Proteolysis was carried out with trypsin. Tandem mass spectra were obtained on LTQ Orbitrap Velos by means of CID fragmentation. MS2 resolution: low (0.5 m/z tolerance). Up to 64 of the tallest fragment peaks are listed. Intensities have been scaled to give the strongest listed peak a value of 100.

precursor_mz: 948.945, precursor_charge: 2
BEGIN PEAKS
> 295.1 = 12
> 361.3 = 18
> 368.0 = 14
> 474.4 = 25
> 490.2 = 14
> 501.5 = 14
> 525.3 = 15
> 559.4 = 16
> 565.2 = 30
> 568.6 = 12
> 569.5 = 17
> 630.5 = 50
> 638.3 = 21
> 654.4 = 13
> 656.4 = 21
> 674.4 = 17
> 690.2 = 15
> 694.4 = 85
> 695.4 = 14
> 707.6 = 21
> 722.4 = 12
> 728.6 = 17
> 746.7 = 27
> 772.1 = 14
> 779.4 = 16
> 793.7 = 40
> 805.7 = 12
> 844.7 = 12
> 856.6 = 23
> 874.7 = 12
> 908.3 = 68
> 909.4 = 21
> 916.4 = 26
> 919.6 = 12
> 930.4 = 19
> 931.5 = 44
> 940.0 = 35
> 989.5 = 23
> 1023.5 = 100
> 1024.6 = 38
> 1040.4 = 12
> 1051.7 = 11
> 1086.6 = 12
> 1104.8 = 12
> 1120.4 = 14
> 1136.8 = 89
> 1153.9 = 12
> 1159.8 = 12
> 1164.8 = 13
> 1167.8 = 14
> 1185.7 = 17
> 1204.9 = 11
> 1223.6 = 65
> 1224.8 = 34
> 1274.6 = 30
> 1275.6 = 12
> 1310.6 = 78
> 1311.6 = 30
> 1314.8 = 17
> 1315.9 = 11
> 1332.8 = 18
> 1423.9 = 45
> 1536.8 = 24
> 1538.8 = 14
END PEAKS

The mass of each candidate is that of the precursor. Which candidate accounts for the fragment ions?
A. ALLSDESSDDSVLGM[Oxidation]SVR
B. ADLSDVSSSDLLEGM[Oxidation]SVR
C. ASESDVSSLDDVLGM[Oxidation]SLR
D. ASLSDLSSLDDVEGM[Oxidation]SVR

ASLSDLSSLDDVEGM[Oxidation]SVR, listed as D. The b and y ion matches total 7 for A, 5 for B, 3 for C and 19 for D.

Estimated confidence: 99%
Annotation: y3 (361.3), b5 (474.4), y4-H2O (490.2), a6 (559.4), y5 (565.2), b7-H2O (656.4), b7 (674.4), y6 (694.4), y6 isotope (695.4), b9-H2O (856.6), b9 (874.7), y8 (908.3), y8 isotope (909.4), precursor-H2O++ (940.0), b10 (989.5), y9 (1023.5), y9 isotope (1024.6), b11-H2O (1086.6), y10 (1136.8), b12-H2O (1185.7), y11 (1223.6), y11 isotope (1224.8), y12 (1310.6), y12 isotope (1311.6), b13 (1332.8), y13 (1423.9), b15 (1536.8), y14 (1538.8)